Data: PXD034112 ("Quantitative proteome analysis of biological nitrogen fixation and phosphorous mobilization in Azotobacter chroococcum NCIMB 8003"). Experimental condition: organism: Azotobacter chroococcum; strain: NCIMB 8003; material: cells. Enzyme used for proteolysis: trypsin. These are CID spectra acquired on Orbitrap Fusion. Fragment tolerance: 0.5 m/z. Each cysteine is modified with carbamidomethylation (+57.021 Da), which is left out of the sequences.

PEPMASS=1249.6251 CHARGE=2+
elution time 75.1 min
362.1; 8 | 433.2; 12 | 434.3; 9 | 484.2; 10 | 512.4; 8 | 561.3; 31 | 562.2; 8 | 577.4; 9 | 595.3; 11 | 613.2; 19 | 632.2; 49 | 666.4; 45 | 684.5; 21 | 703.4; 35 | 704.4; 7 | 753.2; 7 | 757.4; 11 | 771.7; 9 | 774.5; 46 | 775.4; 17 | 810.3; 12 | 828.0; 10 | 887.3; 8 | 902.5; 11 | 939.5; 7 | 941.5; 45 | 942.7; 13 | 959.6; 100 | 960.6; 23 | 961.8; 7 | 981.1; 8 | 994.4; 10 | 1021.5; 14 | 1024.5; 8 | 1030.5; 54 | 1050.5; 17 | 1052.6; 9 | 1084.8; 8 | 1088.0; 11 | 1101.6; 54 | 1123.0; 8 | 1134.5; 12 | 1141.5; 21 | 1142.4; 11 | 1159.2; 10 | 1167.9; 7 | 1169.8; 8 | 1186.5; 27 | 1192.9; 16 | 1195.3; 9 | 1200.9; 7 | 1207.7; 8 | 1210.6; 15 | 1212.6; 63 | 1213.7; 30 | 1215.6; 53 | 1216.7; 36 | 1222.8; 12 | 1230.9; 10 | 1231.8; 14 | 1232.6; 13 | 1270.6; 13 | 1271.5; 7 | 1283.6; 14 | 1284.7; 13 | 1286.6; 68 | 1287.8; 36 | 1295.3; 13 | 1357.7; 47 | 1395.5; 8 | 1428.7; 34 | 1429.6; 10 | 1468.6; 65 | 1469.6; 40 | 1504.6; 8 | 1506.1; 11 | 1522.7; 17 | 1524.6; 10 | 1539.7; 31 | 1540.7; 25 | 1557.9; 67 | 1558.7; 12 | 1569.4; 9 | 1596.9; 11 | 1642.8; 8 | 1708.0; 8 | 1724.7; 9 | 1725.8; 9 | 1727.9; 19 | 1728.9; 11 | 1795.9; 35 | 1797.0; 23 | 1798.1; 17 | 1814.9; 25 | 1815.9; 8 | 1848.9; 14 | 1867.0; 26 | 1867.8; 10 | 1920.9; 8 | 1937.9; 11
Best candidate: (pyro)-QASEITASGIEAAANAAGQAAAQAASGK
ID confidence: very strong, 99%
Modifications: cyclisation to pyroglutamate on the N-terminus
Formula: C102H168N32O41
Calculated mass: 2497.2045 Da
Precursor error: +12.5 ppm
Intensity explained: 76%
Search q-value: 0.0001
Observed mass: 2497.236 Da
Explained peaks:
362.1: y4
433.2: y5
561.3: y6
632.2: y7
703.4: y8
774.5: y9
902.5: y10
959.6: y11
1030.5: y12
1101.6: y13
1215.6: y14
1286.6: y15
1357.7: y16
1428.7: y17
1557.9: y18
1727.9: y20
1814.9: y21
1050.5: y24 2+
613.2: b6
684.5: b7
941.5: b10
1141.5: b12
1212.6: b13
1283.6: b14
1468.6: b16
1539.7: b17
1596.9: b18
1724.7: b19
1795.9: b20
1867.0: b21
1937.9: b22
757.4: y9-NH3
595.3: b6-H2O
666.4: b7-H2O
753.2: b8-H2O
810.3: b9-H2O
1522.7: b17-NH3
1848.9: b21-H2O
1920.9: b22-NH3
484.2: a5
562.2: y6 isotope
704.4: y8 isotope
775.4: y9 isotope
960.6: y11 isotope
1142.4: b12 isotope
1213.7: b13 isotope
1216.7: y14 isotope
1284.7: b14 isotope
1287.8: y15 isotope
1429.6: y17 isotope
1469.6: b16 isotope
1558.7: y18 isotope
1725.8: b19 isotope
1728.9: y20 isotope
1815.9: y21 isotope
1867.8: b21 isotope